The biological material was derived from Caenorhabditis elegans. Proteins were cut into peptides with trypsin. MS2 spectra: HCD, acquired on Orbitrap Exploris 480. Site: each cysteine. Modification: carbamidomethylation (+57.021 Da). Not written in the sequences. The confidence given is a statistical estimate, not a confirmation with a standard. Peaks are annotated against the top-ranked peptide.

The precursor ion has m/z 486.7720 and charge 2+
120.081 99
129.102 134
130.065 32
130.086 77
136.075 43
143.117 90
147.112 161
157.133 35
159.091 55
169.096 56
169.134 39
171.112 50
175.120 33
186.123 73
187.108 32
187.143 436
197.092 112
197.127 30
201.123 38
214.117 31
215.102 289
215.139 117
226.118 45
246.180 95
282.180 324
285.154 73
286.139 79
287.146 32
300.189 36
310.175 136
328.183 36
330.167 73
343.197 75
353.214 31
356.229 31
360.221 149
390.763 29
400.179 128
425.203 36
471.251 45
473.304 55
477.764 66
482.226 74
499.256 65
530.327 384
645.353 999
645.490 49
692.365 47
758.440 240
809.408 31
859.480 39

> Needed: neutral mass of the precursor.
Neutral mass: 971.529 Da; formula: (m/z − 1.00728) × 2.

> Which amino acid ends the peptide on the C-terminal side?
K = lysine.

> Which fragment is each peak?
147.112,y1
246.180,y2
360.221,y3
473.304,y4
530.327,y5
645.353,y6
758.440,y7
859.480,y8
215.102,b2
328.183,b3
129.102,y1-H2O
130.086,y1-NH3
343.197,y3-NH3
197.092,b2-H2O
310.175,b3-H2O
425.203,b4-H2O
482.226,b5-H2O
809.408,b8-NH3
187.108,a2
300.189,a3
477.764,prec-H2O++
143.117,internal GI-CO
171.112,internal GI
186.123,internal NV-CO
187.143,internal TL-CO
197.127,internal TL-H2O
214.117,internal NV
215.139,internal TL
285.154,internal GIN
286.139,internal LDG
330.167,internal TLD
400.179,internal DGIN

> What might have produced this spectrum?
* [Acetyl]-ATLDGINVK: 99%

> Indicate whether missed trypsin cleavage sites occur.
There are none.

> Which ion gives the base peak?
m/z 645.353 is identified as y6, representing the last 6 residues (DGINVK), charge 1+.

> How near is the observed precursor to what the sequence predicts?
Using the theoretical m/z of 486.7717, one obtains an error of +0.7 ppm.